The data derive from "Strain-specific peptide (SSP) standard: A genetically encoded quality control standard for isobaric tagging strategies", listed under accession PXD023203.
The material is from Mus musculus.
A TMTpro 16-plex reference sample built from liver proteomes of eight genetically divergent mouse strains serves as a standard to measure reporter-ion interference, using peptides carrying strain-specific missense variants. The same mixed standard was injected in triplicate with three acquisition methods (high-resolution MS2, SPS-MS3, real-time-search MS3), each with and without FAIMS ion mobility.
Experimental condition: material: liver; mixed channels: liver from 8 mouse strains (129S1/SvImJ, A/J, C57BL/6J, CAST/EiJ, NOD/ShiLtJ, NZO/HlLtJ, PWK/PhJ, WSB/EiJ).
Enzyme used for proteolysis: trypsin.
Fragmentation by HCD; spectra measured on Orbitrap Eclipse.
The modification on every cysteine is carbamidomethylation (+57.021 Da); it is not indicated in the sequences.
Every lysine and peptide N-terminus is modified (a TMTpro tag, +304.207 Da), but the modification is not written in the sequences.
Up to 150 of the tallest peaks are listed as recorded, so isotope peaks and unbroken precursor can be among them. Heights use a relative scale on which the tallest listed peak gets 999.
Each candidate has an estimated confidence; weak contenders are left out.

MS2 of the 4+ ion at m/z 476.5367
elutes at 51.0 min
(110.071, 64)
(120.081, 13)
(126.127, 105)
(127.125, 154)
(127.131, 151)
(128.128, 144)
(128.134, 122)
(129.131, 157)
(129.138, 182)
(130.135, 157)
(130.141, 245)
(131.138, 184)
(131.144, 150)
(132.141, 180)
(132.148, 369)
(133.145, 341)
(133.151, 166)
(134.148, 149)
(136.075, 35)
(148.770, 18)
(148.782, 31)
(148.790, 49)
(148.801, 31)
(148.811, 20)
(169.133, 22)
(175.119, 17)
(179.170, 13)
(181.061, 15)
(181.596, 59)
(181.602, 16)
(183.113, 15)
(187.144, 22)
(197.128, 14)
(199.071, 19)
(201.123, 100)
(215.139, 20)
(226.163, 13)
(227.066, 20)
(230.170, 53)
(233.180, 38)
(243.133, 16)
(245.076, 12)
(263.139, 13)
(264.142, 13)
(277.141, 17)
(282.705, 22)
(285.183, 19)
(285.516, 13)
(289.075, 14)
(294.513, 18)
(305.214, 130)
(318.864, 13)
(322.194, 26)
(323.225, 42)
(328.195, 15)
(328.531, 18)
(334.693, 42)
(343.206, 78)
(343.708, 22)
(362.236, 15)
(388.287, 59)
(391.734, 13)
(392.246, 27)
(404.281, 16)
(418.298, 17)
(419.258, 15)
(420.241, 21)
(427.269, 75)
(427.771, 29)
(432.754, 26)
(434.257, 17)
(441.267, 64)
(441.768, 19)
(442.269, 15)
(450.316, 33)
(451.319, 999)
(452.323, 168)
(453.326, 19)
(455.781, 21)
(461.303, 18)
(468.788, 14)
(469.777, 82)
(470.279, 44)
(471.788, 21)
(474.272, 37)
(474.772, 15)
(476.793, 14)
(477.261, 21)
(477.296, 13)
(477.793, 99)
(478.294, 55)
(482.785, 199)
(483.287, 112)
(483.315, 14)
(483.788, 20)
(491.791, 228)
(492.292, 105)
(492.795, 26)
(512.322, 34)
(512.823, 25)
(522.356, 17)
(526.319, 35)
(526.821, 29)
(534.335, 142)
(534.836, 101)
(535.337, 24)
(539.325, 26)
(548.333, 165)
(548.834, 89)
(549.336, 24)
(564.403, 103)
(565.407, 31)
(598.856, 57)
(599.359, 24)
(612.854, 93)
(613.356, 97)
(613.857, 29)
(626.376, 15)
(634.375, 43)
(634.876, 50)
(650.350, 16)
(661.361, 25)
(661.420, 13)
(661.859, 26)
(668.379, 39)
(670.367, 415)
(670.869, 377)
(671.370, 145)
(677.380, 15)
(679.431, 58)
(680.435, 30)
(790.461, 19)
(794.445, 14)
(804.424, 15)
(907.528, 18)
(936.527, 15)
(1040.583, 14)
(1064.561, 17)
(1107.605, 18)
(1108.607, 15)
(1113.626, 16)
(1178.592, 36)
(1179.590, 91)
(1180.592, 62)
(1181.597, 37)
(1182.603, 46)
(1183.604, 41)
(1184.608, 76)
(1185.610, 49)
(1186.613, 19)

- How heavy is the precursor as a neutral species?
  Neutral mass = 4 × (m/z − 1.00728) = 1902.118 Da.

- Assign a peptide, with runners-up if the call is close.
  SHRPVTLEDLK
Conf.: 99%
Other candidates: none found

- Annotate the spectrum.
  451.319 y1, 670.367 b9^2+, 670.869 b9^2+ iso1, 132.148 tag reporter, 133.145 tag reporter, 130.141 tag reporter, 491.791 b6^2+, 482.785 b6-H2O^2+, 131.138 tag reporter, 129.138 tag reporter, 132.141 tag reporter, 452.323 y1 iso1, 133.151 tag reporter, 548.333 b7^2+, 129.131 tag reporter, 130.135 tag reporter, 127.125 tag reporter, 127.131 tag reporter, 131.144 tag reporter, 134.148 tag reporter, 671.370 b9^2+ iso2, 128.128 tag reporter, 305.214 intact tag, 128.134 tag reporter, 483.287 b6-H2O^2+ iso1, 126.127 tag reporter, 492.292 b6^2+ iso1, 564.403 y2, 201.123 int(VT), 613.356 b8^2+ iso1, 612.854 b8^2+, 548.834 b7^2+ iso1, 343.206 b3^2+, 110.071 immonium H, 441.267 b5^2+, 679.431 y3, 334.693 b3-NH3^2+, 668.379 b3-NH3, 565.407 y2 iso1, 680.435 y3 iso1, 613.857 b8^2+ iso2, 392.246 b1, 432.754 b5-NH3^2+, 661.859 b9-NH3^2+, 492.795 b6^2+ iso2, 539.325 b7-H2O^2+, 661.361 b9-H2O^2+, 549.336 b7^2+ iso2, 343.708 b3^2+ iso1, 169.133 int(PV-CO), 187.144 int(TL-CO), 282.705 y2^2+, 483.788 b6-H2O^2+ iso2, 227.066 int(ED-H2O), 215.139 int(TL), 441.768 b5^2+ iso1, 453.326 y1 iso2, 790.461 y4-H2O, 328.531 b6^3+ iso1, 294.513 b5^3+, 243.133 int(LE), 328.195 b6^3+, 442.269 b5^2+ iso2, 183.113 int(VT-H2O), 197.128 int(PV), 226.163 y1^2+, 661.420 y3-H2O, 391.734 b4^2+, 245.076 int(ED)

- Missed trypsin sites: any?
  No site was missed.